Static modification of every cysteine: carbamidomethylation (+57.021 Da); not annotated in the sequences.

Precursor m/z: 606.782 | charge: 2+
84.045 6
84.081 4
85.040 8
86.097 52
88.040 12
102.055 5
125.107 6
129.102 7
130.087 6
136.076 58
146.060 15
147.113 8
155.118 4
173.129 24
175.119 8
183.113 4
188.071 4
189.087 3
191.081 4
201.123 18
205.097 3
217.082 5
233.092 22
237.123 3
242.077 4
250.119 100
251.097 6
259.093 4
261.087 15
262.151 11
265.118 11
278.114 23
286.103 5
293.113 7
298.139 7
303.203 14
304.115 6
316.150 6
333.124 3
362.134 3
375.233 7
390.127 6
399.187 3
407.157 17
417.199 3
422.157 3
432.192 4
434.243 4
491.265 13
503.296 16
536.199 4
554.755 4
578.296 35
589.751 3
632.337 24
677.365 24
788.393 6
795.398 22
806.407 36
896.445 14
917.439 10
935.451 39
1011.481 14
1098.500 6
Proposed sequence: NYEEVSGMGVK
Match probability: 0.99
Share of listed intensity explained: 56%; Cleavages seen: 8 of 10; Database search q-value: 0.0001; Species: Helicobacter pylori; Order taken from the database: N1-Y2, G9-V10
What each peak is:
- 84.045: imm. E-H2O
- 84.081: imm. K-NH3
- 102.055: imm. E
- 129.102: y1-H2O
- 130.087: y1-NH3
- 136.076: imm. Y
- 147.113: y1
- 250.119: a2
- 259.093: int EE
- 261.087: b2-NH3
- 265.118: int YE-CO
- 278.114: b2
- 293.113: int YE
- 303.203: y3
- 333.124: int SGMG
- 390.127: b3-NH3
- 407.157: b3
- 422.157: int YEE
- 434.243: y4
- 491.265: y5
- 536.199: b4
- 578.296: y6
- 677.365: y7
- 788.393: y8-H2O
- 806.407: y8
- 917.439: y9-H2O
- 935.451: y9
Probably mixed in: LSDTYEQLSR (2+, m/z 606.30): y1 175.119, b2 201.123, y2 262.151, b3 316.150, y3 375.233, b4 417.199, y4 503.296, y5 632.337, y6 795.398, y7 896.445, y8 1011.481, y9 1098.500

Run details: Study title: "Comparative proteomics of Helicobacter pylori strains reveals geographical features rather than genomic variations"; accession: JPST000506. Conditions of this sample: organism: Helicobacter pylori. The proteins had been digested by trypsin.